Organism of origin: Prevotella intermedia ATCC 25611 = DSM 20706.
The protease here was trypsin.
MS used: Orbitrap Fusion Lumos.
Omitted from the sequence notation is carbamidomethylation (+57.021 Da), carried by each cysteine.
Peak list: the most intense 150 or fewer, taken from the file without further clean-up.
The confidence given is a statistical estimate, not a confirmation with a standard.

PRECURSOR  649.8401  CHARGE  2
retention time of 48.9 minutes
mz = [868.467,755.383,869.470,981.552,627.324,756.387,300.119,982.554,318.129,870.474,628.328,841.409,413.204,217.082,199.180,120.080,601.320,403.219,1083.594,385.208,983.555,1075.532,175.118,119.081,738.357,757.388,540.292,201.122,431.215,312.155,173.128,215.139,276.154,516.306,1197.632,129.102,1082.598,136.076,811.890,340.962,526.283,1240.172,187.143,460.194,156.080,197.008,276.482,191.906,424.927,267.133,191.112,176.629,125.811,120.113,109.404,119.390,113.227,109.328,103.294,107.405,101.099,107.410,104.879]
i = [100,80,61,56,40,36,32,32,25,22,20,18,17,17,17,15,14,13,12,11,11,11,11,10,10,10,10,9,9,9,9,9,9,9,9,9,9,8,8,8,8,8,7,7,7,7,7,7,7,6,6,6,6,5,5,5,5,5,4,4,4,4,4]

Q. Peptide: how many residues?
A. It contains 11 residues.

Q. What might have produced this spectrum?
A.
1. TN[+0.9840]TILQSAFFR [secure]

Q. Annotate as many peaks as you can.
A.
imm. F 120.08
y1 175.12
TI-CO internal 187.14
TI internal 215.14
b2 217.08
b3-H2O 300.12
b3 318.13
a4 403.22
b4-H2O 413.20
b4 431.22
b5-H2O 526.28
y4 540.29
y5 627.32
y5 iso1 628.33
y6-NH3 738.36
y6 755.38
y6 iso1 756.39
y6 iso2 757.39
y7 868.47
y7 iso1 869.47
y7 iso2 870.47
y8 981.55
y8 iso1 982.55
y8 iso2 983.56
y9 1082.60
y10 1197.63

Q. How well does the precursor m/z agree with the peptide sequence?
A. Calculated m/z 649.8406 implies an error of -0.8 ppm.

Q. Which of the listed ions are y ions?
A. y1, y4, y5, y6, y7, y8, y9 and y10.

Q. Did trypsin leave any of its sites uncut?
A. Zero missed sites.

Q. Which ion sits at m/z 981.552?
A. That peak, m/z 981.552, is y8: the last 8 residues (ILQSAFFR), charge 1+.